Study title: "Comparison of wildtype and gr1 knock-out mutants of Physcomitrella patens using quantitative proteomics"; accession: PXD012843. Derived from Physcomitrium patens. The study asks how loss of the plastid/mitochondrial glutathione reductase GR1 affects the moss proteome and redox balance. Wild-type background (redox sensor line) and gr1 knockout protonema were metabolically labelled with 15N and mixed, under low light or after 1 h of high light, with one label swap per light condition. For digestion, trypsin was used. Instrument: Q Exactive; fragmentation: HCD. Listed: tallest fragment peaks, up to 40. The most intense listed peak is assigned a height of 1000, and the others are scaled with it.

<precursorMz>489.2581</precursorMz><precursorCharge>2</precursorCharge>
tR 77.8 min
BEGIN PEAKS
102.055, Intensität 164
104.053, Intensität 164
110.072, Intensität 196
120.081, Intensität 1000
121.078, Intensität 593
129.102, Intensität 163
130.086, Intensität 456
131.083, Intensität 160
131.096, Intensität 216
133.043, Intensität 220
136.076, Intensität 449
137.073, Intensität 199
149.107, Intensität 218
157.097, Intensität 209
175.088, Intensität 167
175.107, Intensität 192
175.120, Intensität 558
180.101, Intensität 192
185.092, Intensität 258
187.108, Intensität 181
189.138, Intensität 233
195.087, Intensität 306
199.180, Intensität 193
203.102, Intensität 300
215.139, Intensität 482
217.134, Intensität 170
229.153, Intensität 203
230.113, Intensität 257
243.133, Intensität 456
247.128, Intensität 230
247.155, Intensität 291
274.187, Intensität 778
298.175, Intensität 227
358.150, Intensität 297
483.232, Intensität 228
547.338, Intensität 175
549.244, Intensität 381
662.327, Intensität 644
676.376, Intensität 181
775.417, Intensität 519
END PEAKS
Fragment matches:
133.043  C(cam) immonium
175.107  a2
175.120  y1
185.092  b2-H2O
203.102  b2
274.187  y2
298.175  b3-H2O
549.244  y4
662.327  y5
775.417  y6
Candidate peptides: {"TTIIC[+57.0215]DVR": 0.99}
Mods: carbamidomethylation on C5
Calculated monoisotopic mass: 976.5012 Da
Precursor error: +0.5 ppm
Matched intensity: 33%
Bond coverage: 5 of 7
From protein: BAHD family acyltransferase, clade V (LOC112275054, A0A2K1IM24)
Location: 277-284
Neutral mass: 976.502 Da
Order not shown by the fragments: C5-D6